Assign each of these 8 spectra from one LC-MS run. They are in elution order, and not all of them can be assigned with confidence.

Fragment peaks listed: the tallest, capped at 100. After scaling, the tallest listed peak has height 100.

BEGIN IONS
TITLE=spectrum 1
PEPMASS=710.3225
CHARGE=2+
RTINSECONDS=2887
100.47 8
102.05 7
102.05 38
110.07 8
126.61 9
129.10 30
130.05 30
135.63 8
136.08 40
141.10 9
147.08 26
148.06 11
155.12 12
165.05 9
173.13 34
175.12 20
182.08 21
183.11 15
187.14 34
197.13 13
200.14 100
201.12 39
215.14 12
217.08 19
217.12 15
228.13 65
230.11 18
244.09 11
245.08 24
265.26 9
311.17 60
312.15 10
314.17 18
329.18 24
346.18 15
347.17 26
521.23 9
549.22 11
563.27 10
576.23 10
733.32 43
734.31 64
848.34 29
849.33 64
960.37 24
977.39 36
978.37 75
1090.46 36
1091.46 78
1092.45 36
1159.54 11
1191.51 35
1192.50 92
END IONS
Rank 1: NLTLEDGTNDGN[Deamidated]R
Conf.: 60%
Other contenders: NLTLEDGTN[Deamidated]DGNR (30%)
Too few site-determining ions to place the modification firmly.
From protein: WxL domain-containing protein (GXM18_15590, A0ABX6JDN2) | Protein's organism: Blautia producta | Neutral mass: 1418.630 Da
Peaks accounted for for the first candidate:
175.12 → y1
347.17 → y3
576.23 → y5
734.31 → y7
849.33 → y8
978.37 → y9
1091.46 → y10
1192.50 → y11
228.13 → b2
329.18 → b3
960.37 → y9-H2O
311.17 → b3-H2O
312.15 → b3-NH3
200.14 → a2
187.14 → internal LT-CO
197.13 → internal LT-H2O
215.14 → internal LT
217.08 → internal ED-CO
245.08 → internal ED
102.05 → imm E

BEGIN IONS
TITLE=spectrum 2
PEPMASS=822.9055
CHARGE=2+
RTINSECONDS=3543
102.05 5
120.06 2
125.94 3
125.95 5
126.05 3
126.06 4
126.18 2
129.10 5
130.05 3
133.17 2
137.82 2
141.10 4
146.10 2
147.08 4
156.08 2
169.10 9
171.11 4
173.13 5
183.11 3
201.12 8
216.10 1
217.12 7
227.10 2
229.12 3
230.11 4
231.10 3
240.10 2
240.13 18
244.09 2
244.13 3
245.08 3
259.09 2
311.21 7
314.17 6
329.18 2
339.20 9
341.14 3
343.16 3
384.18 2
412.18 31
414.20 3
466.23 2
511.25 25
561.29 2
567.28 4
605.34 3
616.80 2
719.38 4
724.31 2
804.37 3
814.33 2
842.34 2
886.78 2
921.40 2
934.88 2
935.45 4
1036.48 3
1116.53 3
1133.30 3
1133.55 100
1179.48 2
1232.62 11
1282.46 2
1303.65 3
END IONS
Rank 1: GDPAAVPTSENPVYAR via the M+1 peak
Conf.: 90%
Mods: none | Theoretical neutral mass: 1642.7951 Da | From protein: Trypsin-like serine protease (GXM18_22420, A0ABX6JKZ1) | Protein's organism: Blautia producta | Neutral mass: 1643.796 Da (M+1 peak)
Peaks accounted for:
605.34 → y5
719.38 → y6
935.45 → y8
1133.55 → y10
567.28 → y10²⁺
1232.62 → y11
1303.65 → y12
341.14 → b4
412.18 → b5
511.25 → b6
1116.53 → y10-NH3
141.10 → internal PA-CO
169.10 → internal PA
171.11 → internal AV
216.10 → internal EN-CO
240.13 → internal PAA
244.09 → internal EN
339.20 → internal PAAV
102.05 → imm E

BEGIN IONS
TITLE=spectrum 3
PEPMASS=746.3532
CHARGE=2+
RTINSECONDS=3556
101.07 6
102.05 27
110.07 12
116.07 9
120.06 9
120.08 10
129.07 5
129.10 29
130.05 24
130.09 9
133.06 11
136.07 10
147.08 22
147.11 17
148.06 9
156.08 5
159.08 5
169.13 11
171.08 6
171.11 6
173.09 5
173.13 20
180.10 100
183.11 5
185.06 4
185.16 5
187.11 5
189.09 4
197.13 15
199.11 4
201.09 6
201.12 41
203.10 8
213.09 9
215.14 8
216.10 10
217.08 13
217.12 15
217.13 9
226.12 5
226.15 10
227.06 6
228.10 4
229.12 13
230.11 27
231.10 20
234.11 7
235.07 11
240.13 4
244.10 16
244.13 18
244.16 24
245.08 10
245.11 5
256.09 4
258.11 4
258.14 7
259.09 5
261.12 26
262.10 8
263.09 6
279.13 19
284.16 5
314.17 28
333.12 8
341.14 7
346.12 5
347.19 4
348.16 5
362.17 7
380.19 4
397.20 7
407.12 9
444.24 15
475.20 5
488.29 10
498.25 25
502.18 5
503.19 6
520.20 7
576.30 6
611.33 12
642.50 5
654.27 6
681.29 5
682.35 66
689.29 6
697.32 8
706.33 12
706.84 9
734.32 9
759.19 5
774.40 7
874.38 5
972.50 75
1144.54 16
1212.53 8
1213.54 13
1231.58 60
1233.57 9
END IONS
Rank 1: IM[Oxidation]SGDPTYITSYK
Conf.: 99%
Mods: oxidation on M2 | Theoretical neutral mass: 1490.6963 Da | From protein: UPF0297 protein GXM18_20580 (GXM18_20580, A0ABX6JEF4) | Protein's organism: Blautia producta | Neutral mass: 1490.692 Da | Peptide ends: one end was not made by the enzyme
Peaks accounted for:
147.11 → y1
397.20 → y3
498.25 → y4
611.33 → y5
774.40 → y6
972.50 → y8
1144.54 → y10
1231.58 → y11
261.12 → b2
348.16 → b3
520.20 → b5
129.10 → y1-H2O
130.09 → y1-NH3
197.13 → b2-CH4SO
284.16 → b3-CH4SO
362.17 → internal PTY
407.12 → internal M[Oxidation]SGD
576.30 → internal PTYIT
136.07 → imm Y

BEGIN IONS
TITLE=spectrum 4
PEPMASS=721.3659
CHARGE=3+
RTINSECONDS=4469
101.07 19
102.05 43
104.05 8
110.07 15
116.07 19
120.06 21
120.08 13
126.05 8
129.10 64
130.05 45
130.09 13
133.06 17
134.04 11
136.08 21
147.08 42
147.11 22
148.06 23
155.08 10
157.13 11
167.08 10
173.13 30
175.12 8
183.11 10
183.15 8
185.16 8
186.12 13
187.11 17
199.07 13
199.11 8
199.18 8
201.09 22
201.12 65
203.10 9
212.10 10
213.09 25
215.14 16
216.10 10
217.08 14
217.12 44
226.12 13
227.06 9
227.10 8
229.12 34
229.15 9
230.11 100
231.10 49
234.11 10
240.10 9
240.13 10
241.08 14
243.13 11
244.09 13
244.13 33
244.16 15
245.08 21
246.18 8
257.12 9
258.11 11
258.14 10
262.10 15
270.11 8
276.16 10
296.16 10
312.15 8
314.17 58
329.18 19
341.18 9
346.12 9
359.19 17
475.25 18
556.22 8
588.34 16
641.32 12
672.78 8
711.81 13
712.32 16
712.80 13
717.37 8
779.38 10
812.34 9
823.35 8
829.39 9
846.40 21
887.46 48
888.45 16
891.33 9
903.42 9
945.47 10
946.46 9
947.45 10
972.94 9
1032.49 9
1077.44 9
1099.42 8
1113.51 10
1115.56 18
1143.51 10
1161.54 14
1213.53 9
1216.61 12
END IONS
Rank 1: MKETVQEVTDLGNQLAQEK via the M+1 peak
Conf.: 90%
Mods: none | Theoretical neutral mass: 2160.0732 Da | From protein: NlpC/P60 domain-containing protein (GXM18_19230, A0ABX6JF93) | Protein's organism: Blautia producta | Neutral mass: 2161.076 Da (M+1 peak)
Peaks accounted for:
147.11 → y1
276.16 → y2
475.25 → y4
588.34 → y5
887.46 → y8
1115.56 → y10
1216.61 → y11
717.37 → b6
359.19 → b6²⁺
846.40 → b7
945.47 → b8
1161.54 → b10
129.10 → y1-H2O
130.09 → y1-NH3
258.14 → y2-H2O
829.39 → b7-NH3
101.07 → imm Q
102.05 → imm E
104.05 → imm M

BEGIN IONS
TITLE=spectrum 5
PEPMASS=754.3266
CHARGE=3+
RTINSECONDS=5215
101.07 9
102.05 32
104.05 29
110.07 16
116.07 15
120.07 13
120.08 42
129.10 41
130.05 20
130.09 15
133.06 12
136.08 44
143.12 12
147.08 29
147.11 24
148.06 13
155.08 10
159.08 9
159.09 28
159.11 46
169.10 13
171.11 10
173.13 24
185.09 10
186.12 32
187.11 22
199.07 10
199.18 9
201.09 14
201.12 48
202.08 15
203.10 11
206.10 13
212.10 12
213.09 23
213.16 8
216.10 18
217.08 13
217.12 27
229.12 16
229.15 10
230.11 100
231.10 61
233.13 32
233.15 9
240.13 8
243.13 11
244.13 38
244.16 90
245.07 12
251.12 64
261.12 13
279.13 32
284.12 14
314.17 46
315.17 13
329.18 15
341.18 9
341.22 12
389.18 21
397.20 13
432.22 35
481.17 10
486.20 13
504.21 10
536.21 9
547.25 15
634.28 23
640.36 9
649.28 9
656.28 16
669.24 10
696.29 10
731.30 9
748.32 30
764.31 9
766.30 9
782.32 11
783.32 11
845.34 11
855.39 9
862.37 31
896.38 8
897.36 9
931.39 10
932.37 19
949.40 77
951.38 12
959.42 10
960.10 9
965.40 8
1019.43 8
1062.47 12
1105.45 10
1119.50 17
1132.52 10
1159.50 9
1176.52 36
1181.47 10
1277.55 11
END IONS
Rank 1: MFSDMGLNSTGGLSNNSN[Deamidated]GMPK via the M+1 peak
Conf.: 80%
Other contenders: MFSDMGLN[Deamidated]STGGLSNNSN[Deamidated]GMPK (10%)
Deamidation and a 13C precursor both add about 1 Da.
From protein: Dihydropteroate synthase (GXM18_01145, A0ABX6J5X4) | Protein's organism: Blautia producta | Neutral mass: 2259.958 Da (M+1 peak)
Peaks accounted for for the first candidate:
147.11 → y1
244.16 → y2
432.22 → y4
547.25 → y5
634.28 → y6
748.32 → y7
862.37 → y8
949.40 → y9
1062.47 → y10
1119.50 → y11
1176.52 → y12
1277.55 → y13
481.17 → b4
669.24 → b6
782.32 → b7
129.10 → y1-H2O
130.09 → y1-NH3
731.30 → y7-NH3
845.34 → y8-NH3
931.39 → y9-H2O
932.37 → y9-NH3
1159.50 → y12-NH3
764.31 → b7-H2O
1181.47 → b12-NH3
251.12 → a2
216.10 → internal TGG
315.17 → internal LNS
329.18 → internal TGGL
104.05 → imm M
120.08 → imm F
783.32 → b7+i

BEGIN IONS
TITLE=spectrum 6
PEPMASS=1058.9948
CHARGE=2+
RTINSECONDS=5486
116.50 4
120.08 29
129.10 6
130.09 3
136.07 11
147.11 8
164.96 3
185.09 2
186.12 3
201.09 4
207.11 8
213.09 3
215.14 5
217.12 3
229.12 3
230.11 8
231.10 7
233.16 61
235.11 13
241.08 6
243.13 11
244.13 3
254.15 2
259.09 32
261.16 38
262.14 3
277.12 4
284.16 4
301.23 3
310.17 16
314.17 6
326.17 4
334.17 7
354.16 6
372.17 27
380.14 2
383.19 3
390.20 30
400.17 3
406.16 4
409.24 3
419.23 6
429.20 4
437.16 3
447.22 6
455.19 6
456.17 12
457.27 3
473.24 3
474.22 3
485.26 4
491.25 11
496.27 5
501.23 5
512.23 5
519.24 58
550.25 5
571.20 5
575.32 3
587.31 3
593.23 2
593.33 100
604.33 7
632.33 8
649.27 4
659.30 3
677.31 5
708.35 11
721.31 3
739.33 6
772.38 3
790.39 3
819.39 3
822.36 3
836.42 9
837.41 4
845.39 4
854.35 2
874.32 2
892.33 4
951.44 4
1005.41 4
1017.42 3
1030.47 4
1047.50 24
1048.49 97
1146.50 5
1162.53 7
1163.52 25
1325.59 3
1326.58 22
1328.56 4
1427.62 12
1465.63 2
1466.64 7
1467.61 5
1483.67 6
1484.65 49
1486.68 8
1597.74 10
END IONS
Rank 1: FIEEIGTYDPN[Deamidated]QDPSVYK via the M+1 peak
Conf.: 85%
Other contenders: something unlisted (15%)
Mods: deamidation on N11 | Theoretical neutral mass: 2114.9684 Da | From protein: Small ribosomal subunit protein bS16 (rpsP, A0ABX6J5R7) | Protein's organism: Blautia producta | Neutral mass: 2115.975 Da (M+1 peak)
Peaks accounted for:
147.11 → y1
310.17 → y2
409.24 → y3
496.27 → y4
593.33 → y5
708.35 → y6
836.42 → y7
951.44 → y8
1048.49 → y9
1163.52 → y10
1326.58 → y11
1427.62 → y12
1484.65 → y13
1597.74 → y14
261.16 → b2
390.20 → b3
519.24 → b4
632.33 → b5
790.39 → b7
129.10 → y1-H2O
130.09 → y1-NH3
575.32 → y5-H2O
819.39 → y7-NH3
1030.47 → y9-H2O
1146.50 → y10-NH3
1466.64 → y13-H2O
1467.61 → y13-NH3
501.23 → b4-H2O
772.38 → b7-H2O
233.16 → a2
491.25 → a4
604.33 → a5
185.09 → internal PS
213.09 → internal DP
215.14 → internal IE-CO
231.10 → internal EE-CO
241.08 → internal EE-H2O
243.13 → internal IE
259.09 → internal EE
284.16 → internal PSV
354.16 → internal IEE-H2O
372.17 → internal IEE
380.14 → internal TYD
437.16 → internal GTYD
447.22 → internal PSVY
456.17 → internal DPN[Deamidated]Q
485.26 → internal IEEI
120.08 → imm F
136.07 → imm Y

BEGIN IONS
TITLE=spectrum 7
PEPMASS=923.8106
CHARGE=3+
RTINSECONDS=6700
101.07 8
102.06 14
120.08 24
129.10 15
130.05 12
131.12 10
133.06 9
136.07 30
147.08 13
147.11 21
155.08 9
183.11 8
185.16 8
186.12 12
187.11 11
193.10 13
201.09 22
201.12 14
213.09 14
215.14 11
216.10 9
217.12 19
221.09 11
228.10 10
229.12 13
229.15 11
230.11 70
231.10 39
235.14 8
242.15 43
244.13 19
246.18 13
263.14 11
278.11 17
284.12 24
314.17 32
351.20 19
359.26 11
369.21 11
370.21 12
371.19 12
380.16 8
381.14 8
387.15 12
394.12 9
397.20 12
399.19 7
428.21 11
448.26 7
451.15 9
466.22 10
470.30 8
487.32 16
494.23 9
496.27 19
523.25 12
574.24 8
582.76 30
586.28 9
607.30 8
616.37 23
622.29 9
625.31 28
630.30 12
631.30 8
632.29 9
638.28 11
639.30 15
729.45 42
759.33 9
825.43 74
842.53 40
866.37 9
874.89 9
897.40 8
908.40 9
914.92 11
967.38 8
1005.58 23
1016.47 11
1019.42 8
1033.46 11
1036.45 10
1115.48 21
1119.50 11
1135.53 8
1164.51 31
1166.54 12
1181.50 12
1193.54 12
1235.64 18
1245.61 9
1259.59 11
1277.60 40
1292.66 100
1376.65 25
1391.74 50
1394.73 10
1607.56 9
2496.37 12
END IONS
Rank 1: IQQTDGKDYDLVVGDDYIIEQIVK via the M+2 peak
Conf.: 50%
Other contenders: IQQTDGKDYDIVVGDDYIIEQIVK via the M+2 peak (50%)
These differ only by I and L, which have the same mass.
Neutral mass: 2768.410 Da (M+2 peak)
Peaks accounted for for the first candidate:
147.11 → y1
246.18 → y2
359.26 → y3
487.32 → y4
616.37 → y5
729.45 → y6
842.53 → y7
1005.58 → y8
1235.64 → y10
1292.66 → y11
1391.74 → y12
242.15 → b2
370.21 → b3
586.28 → b5
1164.51 → b10
582.76 → b10²⁺
1277.60 → b11
639.30 → b11²⁺
1376.65 → b12
129.10 → y1-H2O
229.15 → y2-NH3
470.30 → y4-NH3
574.24 → b10-NH3²⁺
1259.59 → b11-H2O
630.30 → b11-H2O²⁺
371.19 → internal IEQ
387.15 → internal VGDD
451.15 → internal GDDY
101.07 → imm Q
102.06 → imm E
136.07 → imm Y

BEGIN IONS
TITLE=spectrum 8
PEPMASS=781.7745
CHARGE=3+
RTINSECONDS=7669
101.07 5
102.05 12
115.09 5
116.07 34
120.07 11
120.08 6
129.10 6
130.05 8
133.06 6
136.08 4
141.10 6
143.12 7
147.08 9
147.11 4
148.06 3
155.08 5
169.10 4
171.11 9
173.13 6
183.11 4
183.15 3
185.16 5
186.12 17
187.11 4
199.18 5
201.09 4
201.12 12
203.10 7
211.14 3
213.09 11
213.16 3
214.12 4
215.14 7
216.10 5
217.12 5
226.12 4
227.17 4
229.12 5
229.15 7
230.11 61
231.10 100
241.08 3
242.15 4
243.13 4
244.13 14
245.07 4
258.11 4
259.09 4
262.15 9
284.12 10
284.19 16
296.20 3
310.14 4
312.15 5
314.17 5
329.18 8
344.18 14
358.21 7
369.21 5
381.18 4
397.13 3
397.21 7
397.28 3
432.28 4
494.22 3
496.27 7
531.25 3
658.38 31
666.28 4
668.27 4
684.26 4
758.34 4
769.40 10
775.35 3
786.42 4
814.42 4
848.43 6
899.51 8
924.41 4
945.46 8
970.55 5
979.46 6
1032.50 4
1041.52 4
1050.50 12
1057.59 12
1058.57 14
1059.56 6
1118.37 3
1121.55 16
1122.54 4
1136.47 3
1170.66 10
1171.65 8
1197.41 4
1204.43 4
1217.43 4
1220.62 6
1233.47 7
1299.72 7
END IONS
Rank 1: AVLITNSDMLILSALQPETIAK via the M+2 peak
Conf.: 99%
Mods: none | Theoretical neutral mass: 2340.2974 Da | From protein: Putative regulatory protein GXM18_04135 (GXM18_04135, A0ABX6J3T6) | Protein's organism: Blautia producta | Neutral mass: 2342.302 Da (M+2 peak)
Peaks accounted for:
147.11 → y1
432.28 → y4
658.38 → y6
786.42 → y7
899.51 → y8
970.55 → y9
1057.59 → y10
1170.66 → y11
171.11 → b2
284.19 → b3
397.28 → b4
814.42 → b8
945.46 → b9
1058.57 → b10
1171.65 → b11
129.10 → y1-H2O
201.12 → y2-NH3
769.40 → y7-NH3
1041.52 → b10-NH3
143.12 → a2
329.18 → internal ITN
344.18 → internal ETI
101.07 → imm Q
102.05 → imm E

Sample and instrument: Sampled organism(s): Blautia producta ATCC 27340 = DSM 2950. The sample: strain: DSM 2950; genome: CP039126; material: cells; time: exponential phase; medium: YCFA; extract: low-molecular-weight fraction, basic depletion (ACN/TEAB). Proteolytic enzyme: trypsin. Precursor fragmentation: HCD.